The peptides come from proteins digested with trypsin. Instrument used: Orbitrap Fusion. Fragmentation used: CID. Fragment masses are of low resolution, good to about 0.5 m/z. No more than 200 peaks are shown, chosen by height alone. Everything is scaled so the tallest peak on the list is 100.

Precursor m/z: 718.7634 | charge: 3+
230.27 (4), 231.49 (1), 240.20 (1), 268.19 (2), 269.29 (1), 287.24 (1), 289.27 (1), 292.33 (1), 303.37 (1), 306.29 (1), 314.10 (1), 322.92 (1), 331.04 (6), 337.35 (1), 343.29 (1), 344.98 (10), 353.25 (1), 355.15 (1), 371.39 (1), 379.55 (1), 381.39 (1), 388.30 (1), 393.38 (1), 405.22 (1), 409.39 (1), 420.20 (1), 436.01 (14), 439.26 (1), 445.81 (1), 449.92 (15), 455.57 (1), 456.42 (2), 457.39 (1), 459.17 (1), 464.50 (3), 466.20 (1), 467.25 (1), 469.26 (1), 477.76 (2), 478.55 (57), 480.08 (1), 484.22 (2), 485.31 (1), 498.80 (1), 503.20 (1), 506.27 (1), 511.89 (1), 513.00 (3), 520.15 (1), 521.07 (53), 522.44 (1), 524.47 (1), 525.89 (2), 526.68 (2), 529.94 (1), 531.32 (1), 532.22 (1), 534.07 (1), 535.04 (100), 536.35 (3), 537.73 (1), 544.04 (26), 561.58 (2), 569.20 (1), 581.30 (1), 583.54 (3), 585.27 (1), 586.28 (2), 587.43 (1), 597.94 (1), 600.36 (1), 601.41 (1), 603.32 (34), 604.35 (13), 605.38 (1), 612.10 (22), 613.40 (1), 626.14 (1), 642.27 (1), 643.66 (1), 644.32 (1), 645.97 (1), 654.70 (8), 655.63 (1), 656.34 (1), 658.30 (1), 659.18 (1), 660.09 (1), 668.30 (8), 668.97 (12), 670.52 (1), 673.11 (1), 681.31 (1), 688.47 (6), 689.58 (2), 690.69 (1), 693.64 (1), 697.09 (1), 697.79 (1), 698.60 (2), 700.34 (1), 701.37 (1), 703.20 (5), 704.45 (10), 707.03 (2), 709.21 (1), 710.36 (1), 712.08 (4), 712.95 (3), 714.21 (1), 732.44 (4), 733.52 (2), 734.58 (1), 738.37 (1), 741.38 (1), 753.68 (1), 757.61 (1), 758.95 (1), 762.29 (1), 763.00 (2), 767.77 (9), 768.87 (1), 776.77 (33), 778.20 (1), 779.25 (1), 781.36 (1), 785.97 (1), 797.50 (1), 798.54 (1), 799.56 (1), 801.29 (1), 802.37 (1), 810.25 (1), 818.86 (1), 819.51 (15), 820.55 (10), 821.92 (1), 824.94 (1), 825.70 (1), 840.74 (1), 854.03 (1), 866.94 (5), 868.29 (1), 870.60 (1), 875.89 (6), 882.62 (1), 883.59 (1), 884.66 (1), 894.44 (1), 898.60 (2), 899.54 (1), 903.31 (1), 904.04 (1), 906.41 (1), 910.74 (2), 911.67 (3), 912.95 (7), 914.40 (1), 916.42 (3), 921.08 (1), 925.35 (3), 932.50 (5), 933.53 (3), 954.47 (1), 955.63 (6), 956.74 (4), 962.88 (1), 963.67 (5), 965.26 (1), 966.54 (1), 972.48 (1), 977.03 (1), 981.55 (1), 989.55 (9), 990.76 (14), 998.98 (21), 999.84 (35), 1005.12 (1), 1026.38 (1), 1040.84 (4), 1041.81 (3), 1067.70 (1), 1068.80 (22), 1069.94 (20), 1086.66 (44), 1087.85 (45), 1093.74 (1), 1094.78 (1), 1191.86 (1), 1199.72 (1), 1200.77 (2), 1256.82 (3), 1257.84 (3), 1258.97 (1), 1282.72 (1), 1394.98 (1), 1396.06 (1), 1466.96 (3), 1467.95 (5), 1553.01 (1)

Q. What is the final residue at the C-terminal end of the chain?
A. Arginine (R)

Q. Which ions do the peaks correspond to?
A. y5+ at 603.32, y6+ at 732.44, y7+ at 819.51, y8+ at 932.50, y9+ at 989.55, y10+ at 1086.66, y10++ at 544.04, y12+ at 1256.82, y14+ at 1466.96, b2+ at 688.47, b2++ at 344.98, b4+ at 898.60, b4++ at 449.92, b5+ at 955.63, b5++ at 478.55, b6+ at 1068.80, b6++ at 535.04, b7++ at 583.54, b8++ at 612.10, b9++ at 668.30, b10++ at 712.08, b11++ at 776.77, b13++ at 875.89, b14++ at 925.35, b15++ at 990.76, y5-NH3+ at 586.28, b10-H2O++ at 703.20, b11-H2O++ at 767.77, a6+ at 1040.84, y5-NH3+ M+1 at 587.43, y5+ M+1 at 604.35, b2+ M+1 at 689.58, y6+ M+1 at 733.52, y7+ M+1 at 820.55, b4+ M+1 at 899.54, y8+ M+1 at 933.53, b5+ M+1 at 956.74, y12+ M+1 at 1257.84

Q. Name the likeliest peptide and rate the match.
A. [TMT6plex]-TK[TMT6plex]PIGLPGLSEPTVMR
Probability correct: 0.99
Other possibilities: none found

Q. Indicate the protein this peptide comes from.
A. glycine dehydrogenase (aminomethyl-transferring) (B0F466), residues 58 to 73; number of other genes with the same peptide: 1.

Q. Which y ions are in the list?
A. y5, y6, y7, y8, y9, y10, y12 and y14.

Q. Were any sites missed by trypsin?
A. No, none.

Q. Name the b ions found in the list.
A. b2, b4, b5, b6, b7, b8, b9, b10, b11, b13, b14 and b15.